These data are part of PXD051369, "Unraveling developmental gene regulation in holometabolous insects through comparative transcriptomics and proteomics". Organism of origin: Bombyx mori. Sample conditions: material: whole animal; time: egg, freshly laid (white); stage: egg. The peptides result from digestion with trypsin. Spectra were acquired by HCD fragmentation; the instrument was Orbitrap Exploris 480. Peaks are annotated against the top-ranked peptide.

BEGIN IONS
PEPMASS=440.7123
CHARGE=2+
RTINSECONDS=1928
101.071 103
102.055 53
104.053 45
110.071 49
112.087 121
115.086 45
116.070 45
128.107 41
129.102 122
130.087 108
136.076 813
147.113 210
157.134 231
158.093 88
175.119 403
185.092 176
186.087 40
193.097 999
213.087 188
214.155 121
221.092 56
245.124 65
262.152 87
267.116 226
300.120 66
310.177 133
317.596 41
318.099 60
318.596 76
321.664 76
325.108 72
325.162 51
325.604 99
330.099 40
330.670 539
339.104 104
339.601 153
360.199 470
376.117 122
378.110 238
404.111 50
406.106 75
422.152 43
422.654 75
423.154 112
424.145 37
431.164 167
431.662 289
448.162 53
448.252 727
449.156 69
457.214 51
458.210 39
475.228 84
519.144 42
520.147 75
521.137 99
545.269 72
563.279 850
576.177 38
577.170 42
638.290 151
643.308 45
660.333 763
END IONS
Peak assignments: 175.119: y1+; 262.152: y2+; 448.252: y4+; 563.279: y5+; 660.333: y6+; 330.670: y6++; 221.092: b2+; 158.093: y1-NH3+; 245.124: y2-NH3+; 545.269: y5-H2O+; 643.308: y6-NH3+; 321.664: y6-H2O++; 193.097: a2+; 185.092: PD-CO internal; 213.087: PD internal; 300.120: PDS internal; 112.087: imm. R-NH3; 136.076: imm. Y
Proposed peptide: GYPDSVSR (0.95)
PTMs: none; Elemental formula: C37H57N11O14; Monoisotopic mass: 879.4086 Da; Error: +1.6 ppm; Explained intensity: 57%; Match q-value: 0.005; Organism: Bombyx mori; Observed mass: 879.410 Da; Order not shown by the fragments: G1-Y2, S5-V6